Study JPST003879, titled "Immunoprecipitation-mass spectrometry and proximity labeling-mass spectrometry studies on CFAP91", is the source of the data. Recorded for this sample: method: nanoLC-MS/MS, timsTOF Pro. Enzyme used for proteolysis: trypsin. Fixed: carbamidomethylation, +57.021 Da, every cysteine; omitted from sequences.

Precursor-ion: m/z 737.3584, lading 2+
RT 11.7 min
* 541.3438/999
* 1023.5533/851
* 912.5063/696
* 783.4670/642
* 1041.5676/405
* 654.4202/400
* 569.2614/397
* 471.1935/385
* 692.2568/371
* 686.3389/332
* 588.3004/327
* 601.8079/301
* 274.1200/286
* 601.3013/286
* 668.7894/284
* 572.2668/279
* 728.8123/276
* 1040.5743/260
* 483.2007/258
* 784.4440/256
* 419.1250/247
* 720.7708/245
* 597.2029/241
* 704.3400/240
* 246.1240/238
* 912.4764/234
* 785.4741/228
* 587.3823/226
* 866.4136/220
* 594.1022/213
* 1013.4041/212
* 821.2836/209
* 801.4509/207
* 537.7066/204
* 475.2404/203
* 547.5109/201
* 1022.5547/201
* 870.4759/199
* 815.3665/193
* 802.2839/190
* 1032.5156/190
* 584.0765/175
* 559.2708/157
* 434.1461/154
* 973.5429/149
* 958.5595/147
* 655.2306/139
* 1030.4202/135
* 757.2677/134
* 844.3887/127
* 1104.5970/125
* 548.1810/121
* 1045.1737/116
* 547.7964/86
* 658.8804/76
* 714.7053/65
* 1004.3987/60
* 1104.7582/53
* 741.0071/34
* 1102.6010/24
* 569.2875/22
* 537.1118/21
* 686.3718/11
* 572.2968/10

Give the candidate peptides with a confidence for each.
SWCQEELPVAVR
Match confidence: 99%

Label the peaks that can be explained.
y5+ 541.3438
y6+ +L 654.4202
y7+ +E 783.4670
y8+ +E 912.5063
y9+ +Q 1040.5743
b2+ +SW 274.1200
b3+ +C 434.1461
b8+ 1030.4202
y9-H2O+ 1022.5547
y9-NH3+ 1023.5533
b6-H2O+ 802.2839
b8-NH3+ 1013.4041
a2+ 246.1240

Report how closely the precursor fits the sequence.
The deviation from the calculated m/z of 737.3614 is -4.0 ppm.

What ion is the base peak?
The peak at m/z 541.3438 comes from y5+, that is, the last 5 residues (PVAVR), charge 1+.

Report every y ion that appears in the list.
y5, y6, y7, y8 and y9.